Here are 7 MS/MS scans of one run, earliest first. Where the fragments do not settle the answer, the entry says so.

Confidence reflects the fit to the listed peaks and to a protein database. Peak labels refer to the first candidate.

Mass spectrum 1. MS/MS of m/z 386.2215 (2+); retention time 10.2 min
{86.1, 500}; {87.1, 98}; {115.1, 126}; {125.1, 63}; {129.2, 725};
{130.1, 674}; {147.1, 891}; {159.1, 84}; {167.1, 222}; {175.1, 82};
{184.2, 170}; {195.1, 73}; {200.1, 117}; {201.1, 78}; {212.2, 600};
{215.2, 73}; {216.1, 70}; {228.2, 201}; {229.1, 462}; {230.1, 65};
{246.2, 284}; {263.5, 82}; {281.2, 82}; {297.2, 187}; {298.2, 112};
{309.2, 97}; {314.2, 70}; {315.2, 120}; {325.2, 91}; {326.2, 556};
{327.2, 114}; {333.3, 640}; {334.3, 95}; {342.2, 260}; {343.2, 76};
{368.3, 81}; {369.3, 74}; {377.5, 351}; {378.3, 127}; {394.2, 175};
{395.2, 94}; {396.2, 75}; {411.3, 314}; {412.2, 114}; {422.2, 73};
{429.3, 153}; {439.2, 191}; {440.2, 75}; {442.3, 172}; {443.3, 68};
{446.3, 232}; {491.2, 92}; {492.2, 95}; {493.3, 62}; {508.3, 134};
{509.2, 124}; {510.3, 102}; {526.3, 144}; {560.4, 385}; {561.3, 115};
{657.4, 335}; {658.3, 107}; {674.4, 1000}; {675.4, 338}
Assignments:
147.1: y1
246.2: y2
333.3: y3
446.3: y4
560.4: y5
674.4: y6
212.2: b2
326.2: b3
439.2: b4
526.3: b5
129.2: y1-H2O
228.2: y2-H2O
315.2: y3-H2O
429.3: y4-NH3
195.1: b2-NH3
309.2: b3-NH3
422.2: b4-NH3
508.3: b5-H2O
184.2: a2
377.5: p-H2O++
86.1: immonium L/I
440.2: b4 iso1
561.3: y5 iso1
675.4: y6 iso1
Candidate peptides:
1. PNNISVK (confidence 0.99)
PTMs: none

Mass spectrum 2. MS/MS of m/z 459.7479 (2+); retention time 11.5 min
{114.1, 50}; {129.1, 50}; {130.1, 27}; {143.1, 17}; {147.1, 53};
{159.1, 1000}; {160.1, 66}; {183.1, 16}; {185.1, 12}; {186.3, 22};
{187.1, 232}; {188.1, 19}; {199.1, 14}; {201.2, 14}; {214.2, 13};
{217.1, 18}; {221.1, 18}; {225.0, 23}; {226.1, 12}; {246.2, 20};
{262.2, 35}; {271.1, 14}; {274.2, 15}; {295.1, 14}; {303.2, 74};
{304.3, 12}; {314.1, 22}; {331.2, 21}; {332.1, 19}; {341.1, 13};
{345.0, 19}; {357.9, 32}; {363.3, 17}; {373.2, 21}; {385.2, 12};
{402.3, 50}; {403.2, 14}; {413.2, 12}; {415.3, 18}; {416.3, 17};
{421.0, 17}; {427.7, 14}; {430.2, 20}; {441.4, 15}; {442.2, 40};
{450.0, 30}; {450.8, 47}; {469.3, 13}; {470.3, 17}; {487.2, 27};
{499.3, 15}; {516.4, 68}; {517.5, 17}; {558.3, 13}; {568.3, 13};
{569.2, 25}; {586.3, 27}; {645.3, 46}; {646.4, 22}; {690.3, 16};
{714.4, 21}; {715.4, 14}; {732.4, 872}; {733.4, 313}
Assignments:
147.1: y1
303.2: y3
402.3: y4
516.4: y5
732.4: y7
187.1: b2
129.1: y1-H2O
714.4: y7-H2O
159.1: a2
450.8: p-H2O++
517.5: y5 iso1
733.4: y7 iso1
Candidate peptides:
1. SVSENVGVK (confidence 0.99)
PTMs: none

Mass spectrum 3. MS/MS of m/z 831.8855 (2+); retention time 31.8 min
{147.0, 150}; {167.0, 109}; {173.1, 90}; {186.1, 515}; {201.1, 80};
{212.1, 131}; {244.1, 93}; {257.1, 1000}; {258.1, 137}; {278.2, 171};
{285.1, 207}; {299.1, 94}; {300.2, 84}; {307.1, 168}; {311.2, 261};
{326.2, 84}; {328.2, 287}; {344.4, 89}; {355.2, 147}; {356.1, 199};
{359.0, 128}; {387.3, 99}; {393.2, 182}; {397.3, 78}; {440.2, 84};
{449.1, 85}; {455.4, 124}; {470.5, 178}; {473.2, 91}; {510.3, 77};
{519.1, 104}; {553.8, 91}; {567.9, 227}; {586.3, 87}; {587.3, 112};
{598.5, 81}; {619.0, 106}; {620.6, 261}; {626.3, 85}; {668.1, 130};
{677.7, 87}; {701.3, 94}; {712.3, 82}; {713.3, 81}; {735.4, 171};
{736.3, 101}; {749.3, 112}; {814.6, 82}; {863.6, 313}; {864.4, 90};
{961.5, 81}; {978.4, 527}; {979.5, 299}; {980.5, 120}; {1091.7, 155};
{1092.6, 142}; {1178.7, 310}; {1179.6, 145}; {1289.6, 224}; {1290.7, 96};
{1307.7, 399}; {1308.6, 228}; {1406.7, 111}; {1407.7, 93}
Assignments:
147.0: y1
278.2: y2
393.2: y3
735.4: y6
978.4: y8
1091.7: y9
1178.7: y10
1307.7: y11
1406.7: y12
186.1: b2
257.1: b3
356.1: b4
1289.6: y11-H2O
328.2: a4
736.3: y6 iso1
979.5: y8 iso1
1179.6: y10 iso1
1290.7: y11-H2O iso1
1308.6: y11 iso1
1407.7: y12 iso1
Candidate peptides:
1. ANAVESLNQ(deam)DNLDMK (confidence 0.70)
2. ANAVESLN(deam)QDNLDMK (confidence 0.20)
These differ only in where the modification sits.

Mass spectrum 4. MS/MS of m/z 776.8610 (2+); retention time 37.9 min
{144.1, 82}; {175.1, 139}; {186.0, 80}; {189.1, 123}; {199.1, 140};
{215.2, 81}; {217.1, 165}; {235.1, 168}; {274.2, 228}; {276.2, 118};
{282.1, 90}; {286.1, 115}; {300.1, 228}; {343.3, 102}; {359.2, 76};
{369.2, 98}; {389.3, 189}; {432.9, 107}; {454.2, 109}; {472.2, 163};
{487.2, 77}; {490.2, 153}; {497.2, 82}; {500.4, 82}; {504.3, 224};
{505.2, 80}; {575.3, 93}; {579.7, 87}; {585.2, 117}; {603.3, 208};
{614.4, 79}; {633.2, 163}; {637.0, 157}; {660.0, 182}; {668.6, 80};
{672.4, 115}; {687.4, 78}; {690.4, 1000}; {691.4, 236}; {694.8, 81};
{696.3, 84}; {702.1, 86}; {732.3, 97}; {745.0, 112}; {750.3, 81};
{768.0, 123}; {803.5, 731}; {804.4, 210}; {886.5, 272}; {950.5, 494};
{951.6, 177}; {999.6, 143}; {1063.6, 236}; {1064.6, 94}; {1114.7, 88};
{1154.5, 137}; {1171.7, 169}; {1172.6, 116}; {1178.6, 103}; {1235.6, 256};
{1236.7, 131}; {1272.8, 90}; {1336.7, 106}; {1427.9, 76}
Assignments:
175.1: y1
276.2: y2
389.3: y3
504.3: y4
633.2: y5
690.4: y6
803.5: y7
950.5: y8
1063.6: y9
1178.6: y10
1235.6: y11
1336.7: y12
217.1: b2
490.2: b5
603.3: b6
750.3: b7
487.2: y4-NH3
672.4: y6-H2O
199.1: b2-H2O
300.1: b3-H2O
472.2: b5-H2O
585.2: b6-H2O
732.3: b7-H2O
189.1: a2
575.3: a6
768.0: p-H2O++
505.2: y4 iso1
691.4: y6 iso1
804.4: y7 iso1
951.6: y8 iso1
1064.6: y9 iso1
1236.7: y11 iso1
Candidate peptides:
1. DTTGDLM(ox)LGEDLTR (confidence 0.99)
PTMs: oxidation on M7

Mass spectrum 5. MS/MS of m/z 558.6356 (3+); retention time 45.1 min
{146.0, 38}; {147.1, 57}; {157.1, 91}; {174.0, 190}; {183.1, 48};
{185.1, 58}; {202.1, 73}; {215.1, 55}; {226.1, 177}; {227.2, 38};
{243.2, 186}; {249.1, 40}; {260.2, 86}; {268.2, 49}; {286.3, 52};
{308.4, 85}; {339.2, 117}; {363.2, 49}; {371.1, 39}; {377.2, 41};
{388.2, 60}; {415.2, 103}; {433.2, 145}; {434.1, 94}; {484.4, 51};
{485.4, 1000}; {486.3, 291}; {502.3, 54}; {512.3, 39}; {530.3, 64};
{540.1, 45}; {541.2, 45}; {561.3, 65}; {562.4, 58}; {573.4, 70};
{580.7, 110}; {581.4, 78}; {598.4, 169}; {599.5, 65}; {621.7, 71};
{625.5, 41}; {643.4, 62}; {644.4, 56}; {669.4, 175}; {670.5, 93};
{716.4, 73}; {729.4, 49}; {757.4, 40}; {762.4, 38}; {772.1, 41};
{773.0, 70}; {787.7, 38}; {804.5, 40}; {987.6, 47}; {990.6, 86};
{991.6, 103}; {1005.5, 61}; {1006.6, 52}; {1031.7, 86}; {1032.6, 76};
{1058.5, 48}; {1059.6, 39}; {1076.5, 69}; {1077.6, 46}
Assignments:
147.1: y1
260.2: y2
485.4: y4
598.4: y5
669.4: y6
1031.7: y9
185.1: b2
286.3: b3
433.2: b4
530.3: b5
643.4: b6
1005.5: b9
1076.5: b10
581.4: y5-NH3
268.2: b3-H2O
415.2: b4-H2O
512.3: b5-H2O
625.5: b6-H2O
1058.5: b10-H2O
157.1: a2
502.3: a5
243.2: y2-NH3 or y4++
486.3: y4 iso1
599.5: y5 iso1
670.5: y6 iso1
1059.6: b10-H2O iso1
1077.6: b10 iso1
Candidate peptides:
1. IATM(ox)PLGSW(diox)AIPQIK (confidence 0.85)
2. something unlisted (confidence 0.15)
PTMs: oxidation on M4 and dioxidation on W9

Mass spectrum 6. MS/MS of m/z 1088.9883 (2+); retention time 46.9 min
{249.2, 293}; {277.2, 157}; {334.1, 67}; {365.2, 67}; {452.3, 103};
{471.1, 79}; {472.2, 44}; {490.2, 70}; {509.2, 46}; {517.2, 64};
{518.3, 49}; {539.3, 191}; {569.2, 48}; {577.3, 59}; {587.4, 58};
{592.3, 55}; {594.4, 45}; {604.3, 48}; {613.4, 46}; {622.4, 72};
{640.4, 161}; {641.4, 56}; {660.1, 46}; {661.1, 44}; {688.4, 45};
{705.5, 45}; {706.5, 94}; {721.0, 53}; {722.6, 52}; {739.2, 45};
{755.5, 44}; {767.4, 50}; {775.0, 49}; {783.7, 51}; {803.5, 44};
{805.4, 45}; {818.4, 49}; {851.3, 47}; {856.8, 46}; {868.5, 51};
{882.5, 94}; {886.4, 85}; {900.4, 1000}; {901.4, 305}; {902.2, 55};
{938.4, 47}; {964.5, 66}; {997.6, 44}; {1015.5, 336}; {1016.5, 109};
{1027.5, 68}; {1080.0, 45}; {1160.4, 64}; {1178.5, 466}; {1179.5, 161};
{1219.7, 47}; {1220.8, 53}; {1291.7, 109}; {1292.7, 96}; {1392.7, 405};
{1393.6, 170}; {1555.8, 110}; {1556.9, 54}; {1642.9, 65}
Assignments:
365.2: y2
452.3: y3
539.3: y4
640.4: y5
803.5: y6
900.4: y7
1015.5: y8
1178.5: y9
1291.7: y10
1392.7: y11
1555.8: y12
1642.9: y13
277.2: b2
334.1: b3
886.4: b8
882.5: y7-H2O
1160.4: y9-H2O
517.2: b5-H2O
604.3: b6-H2O
767.4: b7-H2O
868.5: b8-H2O
249.2: a2
594.4: a6
641.4: y5 iso1
901.4: y7 iso1
1016.5: y8 iso1
1179.5: y9 iso1
1292.7: y10 iso1
1393.6: y11 iso1
1556.9: y12 iso1
Candidate peptides:
1. YLGSNSYTIYDPYTSSW(diox)K (confidence 0.90)
PTMs: dioxidation on W17

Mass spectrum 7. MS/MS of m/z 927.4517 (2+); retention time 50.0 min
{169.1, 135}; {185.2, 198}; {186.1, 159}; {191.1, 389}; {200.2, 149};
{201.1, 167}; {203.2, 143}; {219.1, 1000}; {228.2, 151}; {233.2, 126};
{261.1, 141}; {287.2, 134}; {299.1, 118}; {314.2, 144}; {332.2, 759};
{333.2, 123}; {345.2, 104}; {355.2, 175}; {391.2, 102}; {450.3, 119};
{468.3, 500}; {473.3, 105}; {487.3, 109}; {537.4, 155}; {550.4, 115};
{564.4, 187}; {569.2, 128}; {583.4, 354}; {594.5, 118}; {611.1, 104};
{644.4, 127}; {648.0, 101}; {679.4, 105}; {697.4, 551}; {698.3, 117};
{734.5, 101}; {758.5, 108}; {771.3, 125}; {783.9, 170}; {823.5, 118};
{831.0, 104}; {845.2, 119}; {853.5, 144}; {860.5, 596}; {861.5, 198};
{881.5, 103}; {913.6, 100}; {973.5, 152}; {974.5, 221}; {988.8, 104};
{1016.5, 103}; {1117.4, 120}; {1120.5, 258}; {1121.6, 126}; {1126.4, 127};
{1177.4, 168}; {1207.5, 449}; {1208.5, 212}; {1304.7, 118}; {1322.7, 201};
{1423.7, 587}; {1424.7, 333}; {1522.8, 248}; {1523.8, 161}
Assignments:
468.3: y4
583.4: y5
697.4: y6
860.5: y7
973.5: y8
487.3: y8++
1120.5: y9
1207.5: y10
1322.7: y11
1423.7: y12
1522.8: y13
219.1: b2
332.2: b3
734.5: b7
881.5: b8
450.3: y4-H2O
679.4: y6-H2O
1304.7: y11-H2O
201.1: b2-H2O
314.2: b3-H2O
191.1: a2
698.3: y6 iso1
861.5: y7 iso1
1121.6: y9 iso1
1208.5: y10 iso1
1424.7: y12 iso1
1523.8: y13 iso1
Candidate peptides:
1. AFIVTDSFLYNN(deam)GYTK (confidence 0.98)
PTMs: deamidation on N12

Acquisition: Recorded for this sample: organism: Ruminiclostridium cellulolyticum + Desulfovibrio vulgaris + Methanospirillum hungatei + Methanosaeta concilii; strain: H10 + Hildenborough + JF-1 + GP6; material: cells (quad-culture cell pellet); medium: modified VM medium with 10 g/L cellulose. Digestion of the proteins employed trypsin. Precursors were fragmented using HCD; instrument: LTQ Orbitrap Elite. Fragment masses are of low resolution, good to about 0.5 m/z.